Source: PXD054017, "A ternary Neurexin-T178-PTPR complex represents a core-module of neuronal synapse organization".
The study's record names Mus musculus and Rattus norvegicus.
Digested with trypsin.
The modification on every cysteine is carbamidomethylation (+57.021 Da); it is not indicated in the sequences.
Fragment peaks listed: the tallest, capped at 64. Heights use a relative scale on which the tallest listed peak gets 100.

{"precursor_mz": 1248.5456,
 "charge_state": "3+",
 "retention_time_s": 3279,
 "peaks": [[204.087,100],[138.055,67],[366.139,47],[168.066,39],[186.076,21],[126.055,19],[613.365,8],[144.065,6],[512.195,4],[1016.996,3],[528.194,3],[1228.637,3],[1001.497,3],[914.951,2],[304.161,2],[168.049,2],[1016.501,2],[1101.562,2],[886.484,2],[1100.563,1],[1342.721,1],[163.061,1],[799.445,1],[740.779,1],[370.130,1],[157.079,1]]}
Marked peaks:
304.161: y2
613.365: y5
799.445: y6
886.484: y7
1001.497: y8
1100.563: y9
1228.637: y10
370.130: b5-NH3
138.055: HexNAc fragment oxonium
144.065: HexNAc fragment oxonium
168.066: HexNAc-2H2O oxonium
186.076: HexNAc-H2O oxonium
204.087: HexNAc oxonium
366.139: HexHexNAc oxonium
512.195: HexHexNAcFuc oxonium
528.194: Hex2HexNAc oxonium
914.951: Y0++
1016.501: Y1++
1016.996: Y1++ M+1
1101.562: y9 M+1
Likeliest peptide: SGGNATLQVDSWPVIER with an N-glycan of about 1915 Da, composition not settled - 0.90
Precursor neutral mass: 3742.615 Da